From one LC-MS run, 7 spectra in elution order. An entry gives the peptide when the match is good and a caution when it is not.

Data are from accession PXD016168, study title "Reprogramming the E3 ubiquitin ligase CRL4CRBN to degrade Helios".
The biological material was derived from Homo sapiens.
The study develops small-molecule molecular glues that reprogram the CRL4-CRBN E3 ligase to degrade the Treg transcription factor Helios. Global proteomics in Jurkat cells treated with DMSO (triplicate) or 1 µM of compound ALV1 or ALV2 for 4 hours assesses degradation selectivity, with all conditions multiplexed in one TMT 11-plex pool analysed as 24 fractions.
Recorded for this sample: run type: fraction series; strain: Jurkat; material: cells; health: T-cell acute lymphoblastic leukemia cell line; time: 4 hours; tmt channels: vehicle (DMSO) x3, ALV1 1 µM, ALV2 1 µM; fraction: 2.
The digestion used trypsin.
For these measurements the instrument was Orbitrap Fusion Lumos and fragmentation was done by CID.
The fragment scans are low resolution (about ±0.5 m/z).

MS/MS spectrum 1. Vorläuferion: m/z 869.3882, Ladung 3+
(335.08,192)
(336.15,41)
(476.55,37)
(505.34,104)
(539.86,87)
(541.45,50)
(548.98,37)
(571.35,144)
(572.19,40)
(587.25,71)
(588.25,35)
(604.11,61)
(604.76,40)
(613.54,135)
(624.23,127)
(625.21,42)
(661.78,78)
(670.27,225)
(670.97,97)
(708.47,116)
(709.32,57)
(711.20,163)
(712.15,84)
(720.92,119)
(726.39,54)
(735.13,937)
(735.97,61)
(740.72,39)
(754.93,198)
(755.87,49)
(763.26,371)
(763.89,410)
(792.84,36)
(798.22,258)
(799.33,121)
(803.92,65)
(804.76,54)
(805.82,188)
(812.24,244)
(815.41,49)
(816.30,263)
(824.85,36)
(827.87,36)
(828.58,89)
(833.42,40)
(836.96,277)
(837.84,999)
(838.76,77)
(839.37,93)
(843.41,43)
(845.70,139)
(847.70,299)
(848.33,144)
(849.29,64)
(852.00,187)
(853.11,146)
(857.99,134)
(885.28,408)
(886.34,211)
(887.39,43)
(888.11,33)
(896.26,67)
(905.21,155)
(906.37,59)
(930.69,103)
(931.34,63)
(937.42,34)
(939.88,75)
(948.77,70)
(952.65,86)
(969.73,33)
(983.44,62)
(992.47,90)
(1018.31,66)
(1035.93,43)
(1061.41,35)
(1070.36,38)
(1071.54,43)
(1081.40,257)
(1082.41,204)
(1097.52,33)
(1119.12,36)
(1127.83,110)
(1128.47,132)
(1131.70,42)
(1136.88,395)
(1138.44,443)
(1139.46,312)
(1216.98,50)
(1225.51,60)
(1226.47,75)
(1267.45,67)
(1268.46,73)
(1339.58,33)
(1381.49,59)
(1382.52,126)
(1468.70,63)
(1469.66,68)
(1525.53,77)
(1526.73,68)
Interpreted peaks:
335.08 → y2 +C[Carbamidomethyl]R
624.23 → y5 +SSD
711.20 → y6 +S
798.22 → y7 +S
885.28 → y8 +S
1081.40 → y10 +PV
1138.44 → y11 +G
1267.45 → y12 +E
1381.49 → y13 +N
827.87 → y16^2 +GSE
1018.31 → y19^2 +HS[Formyl]E
571.35 → b3 +[TMT6plex]-DLL
708.47 → b4 +H
505.34 → b7^2 +S[Formyl]EG
1225.51 → b9 +SE
613.54 → b9^2
1339.58 → b10 +N
670.27 → b10^2
1468.70 → b11 +E
735.13 → b11^2
763.26 → b12^2 +G
812.24 → b13^2 +P
905.21 → b15^2 +VS
1136.88 → b20^2
572.19 → b3 iso1
709.32 → b4 iso1
712.15 → y6 iso1
886.34 → y8 iso1
1082.41 → y10 iso1
1139.46 → y11 iso1
1469.66 → b11 iso1
Ranking:
1) [TMT6plex]-DLLHS[Formyl]EGSENEGPVSSSSSDC[Carbamidomethyl]R [85%]
2) something unlisted [15%]
Molecular formula: C100[13C]4H165N30[15N]O45S | Calculated mass: 2605.1401 Da | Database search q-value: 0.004 | Order not shown by the fragments: D1-L3, S5-E6, S8-E9, S18-D20, C21-R22

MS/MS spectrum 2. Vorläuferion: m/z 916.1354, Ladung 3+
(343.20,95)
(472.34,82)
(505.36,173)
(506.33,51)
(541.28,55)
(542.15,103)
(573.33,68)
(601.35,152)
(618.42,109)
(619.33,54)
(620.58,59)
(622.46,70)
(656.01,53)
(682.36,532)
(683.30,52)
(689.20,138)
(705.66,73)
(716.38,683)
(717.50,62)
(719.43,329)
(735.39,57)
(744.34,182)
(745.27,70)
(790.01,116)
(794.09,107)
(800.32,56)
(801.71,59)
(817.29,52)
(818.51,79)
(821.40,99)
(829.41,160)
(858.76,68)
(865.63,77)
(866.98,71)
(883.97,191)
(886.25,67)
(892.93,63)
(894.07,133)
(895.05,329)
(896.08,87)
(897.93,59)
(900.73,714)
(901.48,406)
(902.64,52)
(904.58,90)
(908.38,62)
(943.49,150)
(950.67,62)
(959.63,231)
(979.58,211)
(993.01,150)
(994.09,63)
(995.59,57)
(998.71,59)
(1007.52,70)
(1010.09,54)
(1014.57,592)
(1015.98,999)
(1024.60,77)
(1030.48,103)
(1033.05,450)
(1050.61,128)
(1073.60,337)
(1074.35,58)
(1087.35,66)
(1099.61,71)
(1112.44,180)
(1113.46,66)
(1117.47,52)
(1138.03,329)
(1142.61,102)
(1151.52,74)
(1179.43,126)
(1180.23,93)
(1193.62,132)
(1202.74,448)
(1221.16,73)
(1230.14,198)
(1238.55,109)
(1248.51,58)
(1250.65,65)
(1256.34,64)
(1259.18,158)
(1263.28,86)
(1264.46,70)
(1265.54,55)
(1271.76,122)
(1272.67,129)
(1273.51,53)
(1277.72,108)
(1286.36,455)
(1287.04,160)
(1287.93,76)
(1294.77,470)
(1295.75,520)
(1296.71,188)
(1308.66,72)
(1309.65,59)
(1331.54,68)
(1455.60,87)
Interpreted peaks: no ion series assigned
Ranking: none found

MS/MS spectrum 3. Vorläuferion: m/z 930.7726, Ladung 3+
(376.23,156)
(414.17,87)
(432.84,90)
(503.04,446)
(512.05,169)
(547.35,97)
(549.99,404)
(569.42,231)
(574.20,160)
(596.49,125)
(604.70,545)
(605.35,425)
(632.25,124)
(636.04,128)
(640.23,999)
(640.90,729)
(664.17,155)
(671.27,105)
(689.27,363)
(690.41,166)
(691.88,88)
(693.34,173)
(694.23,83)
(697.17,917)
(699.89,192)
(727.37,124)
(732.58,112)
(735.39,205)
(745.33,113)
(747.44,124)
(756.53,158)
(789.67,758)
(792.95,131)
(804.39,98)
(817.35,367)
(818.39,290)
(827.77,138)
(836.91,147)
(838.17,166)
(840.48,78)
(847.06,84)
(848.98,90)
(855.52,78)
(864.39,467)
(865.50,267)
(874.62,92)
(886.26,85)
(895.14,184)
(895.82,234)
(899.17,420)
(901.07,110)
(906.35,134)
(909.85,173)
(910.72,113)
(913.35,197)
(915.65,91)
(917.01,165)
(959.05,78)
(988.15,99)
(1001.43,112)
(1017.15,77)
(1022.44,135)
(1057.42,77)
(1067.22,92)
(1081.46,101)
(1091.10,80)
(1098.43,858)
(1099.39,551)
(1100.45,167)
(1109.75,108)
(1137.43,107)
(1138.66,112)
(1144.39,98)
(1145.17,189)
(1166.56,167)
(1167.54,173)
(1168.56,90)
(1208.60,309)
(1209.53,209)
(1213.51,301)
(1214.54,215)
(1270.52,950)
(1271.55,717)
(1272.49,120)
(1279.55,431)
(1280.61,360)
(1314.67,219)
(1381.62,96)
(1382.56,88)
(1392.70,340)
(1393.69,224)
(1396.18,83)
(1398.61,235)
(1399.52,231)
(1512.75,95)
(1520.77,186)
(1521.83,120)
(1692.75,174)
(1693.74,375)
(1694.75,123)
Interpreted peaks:
503.04 → y5
574.20 → y6 +A
689.27 → y7 +D
817.35 → y8 +Q
1001.43 → y10 +AL
1098.43 → y11 +P
549.99 → y11^2
1213.51 → y12 +D
1270.52 → y13 +G
636.04 → y13^2
1398.61 → y14 +Q
699.89 → y14^2
756.53 → y15^2 +L
735.39 → b5
864.39 → b6 +E
1022.44 → b8 +SA
1208.60 → b10 +DA
1279.55 → b11 +A
640.23 → b11^2
1392.70 → b12 +L
1520.77 → b13 +Q
789.67 → b14^2 +G
1692.75 → b15 +D
847.06 → b15^2
671.27 → y7-H2O
913.35 → y9-NH3
1081.46 → y11-NH3
1137.43 → b9 or y23^2
690.41 → y7 iso1
865.50 → b6 iso1
1099.39 → y11 iso1
1209.53 → b10 iso1
1214.54 → y12 iso1
1271.55 → y13 iso1
1280.61 → b11 iso1
1393.69 → b12 iso1
1399.52 → y14 iso1
1521.83 → b13 iso1
Ranking:
1) [TMT6plex]-GTEFAESADAALQGDPALQDAGD[Dehydrated]SSR [30%]
2) [TMT6plex]-GTEFAESADAALQGDPALQDAGDSS[Dehydrated]R [25%]
3) [TMT6plex]-GTEFAESADAALQGDPALQDAGDS[Dehydrated]SR [25%]
4) something unlisted [20%]
The doubt is over which residue is modified.

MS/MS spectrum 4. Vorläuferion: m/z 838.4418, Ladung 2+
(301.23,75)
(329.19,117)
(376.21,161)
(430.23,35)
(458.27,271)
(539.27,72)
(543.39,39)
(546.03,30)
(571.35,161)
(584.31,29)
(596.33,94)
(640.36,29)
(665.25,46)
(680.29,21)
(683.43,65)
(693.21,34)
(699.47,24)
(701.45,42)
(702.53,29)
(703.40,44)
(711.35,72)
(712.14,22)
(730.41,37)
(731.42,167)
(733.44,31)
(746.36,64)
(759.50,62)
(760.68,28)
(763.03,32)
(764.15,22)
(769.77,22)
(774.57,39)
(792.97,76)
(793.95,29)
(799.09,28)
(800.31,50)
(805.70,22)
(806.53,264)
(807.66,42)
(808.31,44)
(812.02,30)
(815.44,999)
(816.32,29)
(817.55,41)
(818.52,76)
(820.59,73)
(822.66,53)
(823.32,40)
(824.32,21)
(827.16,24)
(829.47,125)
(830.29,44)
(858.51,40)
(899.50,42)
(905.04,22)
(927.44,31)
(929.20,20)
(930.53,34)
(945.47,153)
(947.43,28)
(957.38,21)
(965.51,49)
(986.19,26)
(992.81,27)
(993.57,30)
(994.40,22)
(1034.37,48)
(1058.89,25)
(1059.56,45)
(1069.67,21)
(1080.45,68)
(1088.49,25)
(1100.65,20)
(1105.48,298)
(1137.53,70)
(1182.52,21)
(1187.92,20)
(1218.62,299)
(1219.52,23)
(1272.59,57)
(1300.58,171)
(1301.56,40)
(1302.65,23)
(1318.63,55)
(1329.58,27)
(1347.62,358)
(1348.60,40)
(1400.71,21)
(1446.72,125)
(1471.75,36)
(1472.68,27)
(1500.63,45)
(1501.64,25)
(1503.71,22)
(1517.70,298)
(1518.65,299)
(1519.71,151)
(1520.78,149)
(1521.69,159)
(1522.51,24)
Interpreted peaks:
376.21 → y1 +K[TMT6plex]
539.27 → y2 +Y
596.33 → y3 +G
711.35 → y4 +S[Formyl]
858.51 → y5 +F
945.47 → y6 +S
1105.48 → y7 +C[Carbamidomethyl]
1218.62 → y8 +L
1347.62 → y9 +E
329.19 → b1 +[TMT6plex]-V
458.27 → b2 +E
571.35 → b3 +L
731.42 → b4 +C[Carbamidomethyl]
818.52 → b5 +S
965.51 → b6 +F
1080.45 → b7 +S[Formyl]
1137.53 → b8 +G
1300.58 → b9 +Y
927.44 → y6-H2O
1088.49 → y7-NH3
1329.58 → y9-H2O
800.31 → b5-H2O
947.43 → b6-H2O
301.23 → a1
430.23 → a2
543.39 → a3
703.40 → a4
1272.59 → a9
829.47 → prec-H2O^2
1219.52 → y8 iso1
1301.56 → b9 iso1
1348.60 → y9 iso1
Ranking:
1) [TMT6plex]-VELC[Carbamidomethyl]SFS[Formyl]GYK[TMT6plex] [90%]
Molecular formula: C70[13C]8H120N14[15N]2O22S | Calculated mass: 1674.8693 Da | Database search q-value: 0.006 | Order not shown by the fragments: none

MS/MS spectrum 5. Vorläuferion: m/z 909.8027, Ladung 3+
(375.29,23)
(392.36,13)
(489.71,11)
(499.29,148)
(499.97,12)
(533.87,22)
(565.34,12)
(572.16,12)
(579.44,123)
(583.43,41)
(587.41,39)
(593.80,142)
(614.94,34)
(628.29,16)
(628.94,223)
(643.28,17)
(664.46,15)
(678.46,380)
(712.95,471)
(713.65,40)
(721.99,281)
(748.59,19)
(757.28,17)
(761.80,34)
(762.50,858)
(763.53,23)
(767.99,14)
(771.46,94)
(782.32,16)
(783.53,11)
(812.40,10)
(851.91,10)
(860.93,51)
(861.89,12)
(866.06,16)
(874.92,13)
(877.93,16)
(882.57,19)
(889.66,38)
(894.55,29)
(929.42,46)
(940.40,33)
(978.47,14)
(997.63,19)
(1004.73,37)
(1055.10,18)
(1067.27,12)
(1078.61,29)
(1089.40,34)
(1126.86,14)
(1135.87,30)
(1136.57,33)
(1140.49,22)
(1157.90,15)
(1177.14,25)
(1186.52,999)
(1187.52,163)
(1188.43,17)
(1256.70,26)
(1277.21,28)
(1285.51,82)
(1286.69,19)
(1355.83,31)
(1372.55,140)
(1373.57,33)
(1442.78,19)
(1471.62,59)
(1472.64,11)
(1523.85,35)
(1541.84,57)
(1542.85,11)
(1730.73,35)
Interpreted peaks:
375.29 → y3 +AER
929.42 → y7
1089.40 → y8 +C[Carbamidomethyl]
1186.52 → y9 +P
593.80 → y9^2
1285.51 → y10 +V
1372.55 → y11 +S
1471.62 → y12 +V
1730.73 → y14 +C[Carbamidomethyl]V
587.41 → b1 +[TMT6plex]-K[TMT6plex]
997.63 → b5
499.29 → b5^2
579.44 → b6^2 +C[Carbamidomethyl]
1256.70 → b7 +V
628.94 → b7^2
1355.83 → b8 +V
678.46 → b8^2
1442.78 → b9 +S
721.99 → b9^2
1541.84 → b10 +V
771.46 → b10^2
1177.14 → b16^2
1277.21 → b18^2 +AE
712.95 → b9-H2O^2
1523.85 → b10-H2O
762.50 → b10-H2O^2
1187.52 → y9 iso1
1286.69 → y10 iso1
1373.57 → y11 iso1
1472.64 → y12 iso1
1542.85 → b10 iso1
Ranking:
1) [TMT6plex]-K[TMT6plex]PVVDC[Carbamidomethyl]VVSVPC[Carbamidomethyl]FYT[Formyl]DAER [85%]
2) something unlisted [15%]
Molecular formula: C115[13C]8H193N27[15N]2O36S2 | Calculated mass: 2726.3814 Da | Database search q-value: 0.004 | Order not shown by the fragments: P2-D5, F13-D16, A17-E18

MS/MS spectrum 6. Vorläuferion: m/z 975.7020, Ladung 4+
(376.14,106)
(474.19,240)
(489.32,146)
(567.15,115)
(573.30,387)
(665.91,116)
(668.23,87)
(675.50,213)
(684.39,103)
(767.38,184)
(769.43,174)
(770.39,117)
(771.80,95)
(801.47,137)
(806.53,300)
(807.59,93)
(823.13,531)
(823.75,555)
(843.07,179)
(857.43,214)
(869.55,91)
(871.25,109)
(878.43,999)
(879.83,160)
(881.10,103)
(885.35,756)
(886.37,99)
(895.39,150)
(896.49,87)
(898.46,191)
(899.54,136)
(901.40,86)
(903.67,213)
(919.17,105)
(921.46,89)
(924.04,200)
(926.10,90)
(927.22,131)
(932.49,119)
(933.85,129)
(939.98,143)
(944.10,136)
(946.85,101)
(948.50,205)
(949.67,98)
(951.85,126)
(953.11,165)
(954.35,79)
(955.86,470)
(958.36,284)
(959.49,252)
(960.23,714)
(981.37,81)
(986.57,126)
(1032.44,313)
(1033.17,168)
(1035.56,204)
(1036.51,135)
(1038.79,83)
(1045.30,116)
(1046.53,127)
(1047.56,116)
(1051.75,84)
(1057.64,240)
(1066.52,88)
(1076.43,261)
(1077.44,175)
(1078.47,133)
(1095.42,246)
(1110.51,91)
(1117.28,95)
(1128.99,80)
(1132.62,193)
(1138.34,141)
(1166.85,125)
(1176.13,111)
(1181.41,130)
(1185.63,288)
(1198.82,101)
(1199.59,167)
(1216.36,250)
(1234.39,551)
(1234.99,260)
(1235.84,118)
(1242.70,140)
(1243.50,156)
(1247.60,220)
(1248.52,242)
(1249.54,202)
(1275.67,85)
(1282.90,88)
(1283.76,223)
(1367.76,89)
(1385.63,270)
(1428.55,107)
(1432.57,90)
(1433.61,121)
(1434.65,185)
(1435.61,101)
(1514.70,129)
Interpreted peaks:
489.32 → y2 +LK[TMT6plex]
675.50 → y3 +W
806.53 → y4 +M
921.46 → y5 +D
1035.56 → y6 +N
1185.63 → y16^2
1234.39 → y17^2 +P
823.13 → y17^3
885.35 → y19^3 +GE
474.19 → b2 +[TMT6plex]-ED
573.30 → b3 +V
769.43 → b5 +PV
898.46 → b6 +E
1132.62 → b8 +M[Oxidation]S
1247.60 → b9 +N[Deamidated]
955.86 → b22^3
1032.44 → b24^3 +ND
1433.61 → b11 or b22^2
807.59 → y4 iso1
899.54 → b6 iso1
1036.51 → y6 iso1
Ranking:
1) [TMT6plex]-EDVPVEM[Oxidation]SN[Deamidated]GEPGC[Carbamidomethyl]HYFEQLHYNDMWLK[TMT6plex] [75%]
2) something unlisted [25%]

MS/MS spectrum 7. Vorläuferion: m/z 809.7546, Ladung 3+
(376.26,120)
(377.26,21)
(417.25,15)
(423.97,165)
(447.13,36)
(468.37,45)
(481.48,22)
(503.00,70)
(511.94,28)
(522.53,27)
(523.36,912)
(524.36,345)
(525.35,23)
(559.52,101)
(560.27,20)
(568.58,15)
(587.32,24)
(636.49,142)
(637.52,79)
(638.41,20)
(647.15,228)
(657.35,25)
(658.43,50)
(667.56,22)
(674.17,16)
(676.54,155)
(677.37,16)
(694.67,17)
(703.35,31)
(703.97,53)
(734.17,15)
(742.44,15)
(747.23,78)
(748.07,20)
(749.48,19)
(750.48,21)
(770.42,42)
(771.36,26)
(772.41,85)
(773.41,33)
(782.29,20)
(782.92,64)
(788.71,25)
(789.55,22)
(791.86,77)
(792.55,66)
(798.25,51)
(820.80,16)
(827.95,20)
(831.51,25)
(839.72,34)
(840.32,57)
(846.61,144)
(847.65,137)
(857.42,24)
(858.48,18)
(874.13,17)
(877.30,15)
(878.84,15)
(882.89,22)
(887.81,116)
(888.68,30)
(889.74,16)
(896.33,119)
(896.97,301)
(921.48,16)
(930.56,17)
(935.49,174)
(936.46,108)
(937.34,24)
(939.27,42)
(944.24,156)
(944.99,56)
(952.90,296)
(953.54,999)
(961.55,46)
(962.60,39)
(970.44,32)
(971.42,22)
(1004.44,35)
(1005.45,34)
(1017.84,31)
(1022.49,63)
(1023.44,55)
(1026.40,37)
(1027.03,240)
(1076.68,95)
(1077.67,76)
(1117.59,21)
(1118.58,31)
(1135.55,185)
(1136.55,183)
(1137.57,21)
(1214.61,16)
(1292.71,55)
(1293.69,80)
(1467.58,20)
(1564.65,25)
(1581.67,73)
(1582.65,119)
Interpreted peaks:
376.26 → y1 +K[TMT6plex]
523.36 → y2 +F
636.49 → y3 +I
846.61 → y5 +PL
423.97 → y5^2
961.55 → y6 +D
481.48 → y6^2
1076.68 → y7 +D
1292.71 → y9 +N[Deamidated]T
647.15 → y9^2
703.35 → y10^2 +L
587.32 → b3 +[TMT6plex]-NDQ
658.43 → b4 +A
772.41 → b5 +N
935.49 → b6 +Y
1022.49 → b7 +S
1135.55 → b8 +L
676.54 → b10^2 +N[Deamidated]T
1581.67 → b12 +DD
896.33 → b14^2 +PL
952.90 → b15^2 +I
1117.59 → b8-H2O
1118.58 → b8-NH3
559.52 → b8-H2O^2
1564.65 → b12-NH3
944.24 → b15-H2O^2
377.26 → y1 iso1
524.36 → y2 iso1
773.41 → b5 iso1
936.46 → b6 iso1
1077.67 → y7 iso1
Ranking:
1) [TMT6plex]-NDQANYSLN[Deamidated]TDDPLIFK[TMT6plex] [90%]
Molecular formula: C102[13C]8H169N23[15N]2O36 | Calculated mass: 2426.2371 Da | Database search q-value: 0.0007 | Order not shown by the fragments: N1-Q3, N9-T10, P13-L14